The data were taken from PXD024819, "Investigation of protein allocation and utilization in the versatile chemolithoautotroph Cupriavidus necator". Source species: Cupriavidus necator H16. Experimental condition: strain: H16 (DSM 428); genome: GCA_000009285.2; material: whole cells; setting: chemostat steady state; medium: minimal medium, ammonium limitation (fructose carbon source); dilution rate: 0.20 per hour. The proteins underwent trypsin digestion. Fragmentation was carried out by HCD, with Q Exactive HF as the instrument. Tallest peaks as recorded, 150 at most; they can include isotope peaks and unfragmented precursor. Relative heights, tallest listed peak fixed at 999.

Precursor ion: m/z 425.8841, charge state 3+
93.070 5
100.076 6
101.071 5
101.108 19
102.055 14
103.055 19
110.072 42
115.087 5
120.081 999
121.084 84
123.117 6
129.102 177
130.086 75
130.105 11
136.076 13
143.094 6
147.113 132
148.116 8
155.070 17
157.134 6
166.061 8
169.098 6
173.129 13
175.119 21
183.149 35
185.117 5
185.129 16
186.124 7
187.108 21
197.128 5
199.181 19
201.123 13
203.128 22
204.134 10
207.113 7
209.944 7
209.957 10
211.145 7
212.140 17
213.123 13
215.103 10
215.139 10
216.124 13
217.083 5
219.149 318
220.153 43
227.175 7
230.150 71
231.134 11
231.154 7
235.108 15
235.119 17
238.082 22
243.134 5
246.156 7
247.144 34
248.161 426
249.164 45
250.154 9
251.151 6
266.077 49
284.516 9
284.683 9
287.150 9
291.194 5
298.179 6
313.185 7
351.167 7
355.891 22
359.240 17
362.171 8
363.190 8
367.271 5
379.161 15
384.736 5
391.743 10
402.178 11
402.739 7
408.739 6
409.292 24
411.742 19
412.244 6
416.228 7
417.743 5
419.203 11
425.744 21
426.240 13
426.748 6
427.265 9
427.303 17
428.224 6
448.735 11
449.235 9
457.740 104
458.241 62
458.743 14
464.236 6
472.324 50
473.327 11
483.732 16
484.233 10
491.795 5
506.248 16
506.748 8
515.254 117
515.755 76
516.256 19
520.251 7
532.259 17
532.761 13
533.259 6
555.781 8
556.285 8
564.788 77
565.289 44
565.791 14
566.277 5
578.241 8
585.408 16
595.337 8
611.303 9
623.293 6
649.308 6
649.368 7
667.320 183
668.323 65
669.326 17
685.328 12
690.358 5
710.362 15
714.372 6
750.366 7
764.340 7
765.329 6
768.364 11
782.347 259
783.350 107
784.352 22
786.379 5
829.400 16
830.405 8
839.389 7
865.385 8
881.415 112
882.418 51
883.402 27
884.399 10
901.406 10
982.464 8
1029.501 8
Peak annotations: y1 (147.113); y2 (248.161); y3 (363.190); y4 (464.236); y5 (611.303); y7(2+) (457.740); y8 (1029.501); y8(2+) (515.254); y9(2+) (564.788); b2 (247.144); b3 (362.171); y1-H2O (129.102); y1-NH3 (130.086); y2-H2O (230.150); y2-NH3 (231.134); y7-H2O(2+) (448.735); y8-H2O(2+) (506.248); y9-H2O(2+) (555.781); a2 (219.149); internal VD-CO (187.108); internal VD (215.103); internal TD (217.083); internal DFR (419.203); internal RFTD (520.251); imm(K) (101.108); imm(F) (120.081); imm(F) isotope (121.084); y1-H2O isotope (130.105); y1 isotope (148.116); a2 isotope (220.153); y2-H2O isotope (231.154); y2 isotope (249.164); y7-H2O(2+) isotope (449.235); y7(2+) isotope (458.241); y7(2+) 2nd isotope (458.743); y8-H2O(2+) isotope (506.748); y8(2+) isotope (515.755); y8(2+) 2nd isotope (516.256); y9-H2O(2+) isotope (556.285); y9(2+) isotope (565.289); y9(2+) 2nd isotope (565.791)
Top hit: FVDFRFTDTK (0.99)
Mods: none
Molecular formula: C60H86N14O17
Precursor mass error: +0.7 ppm
Share of listed intensity explained: 61%
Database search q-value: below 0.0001
Protein: Glutamine synthetase (glnA1, Q0K990)
Organism: Cupriavidus necator
Measured neutral mass: 1274.630 Da
Stretches of unproven order: F4-R5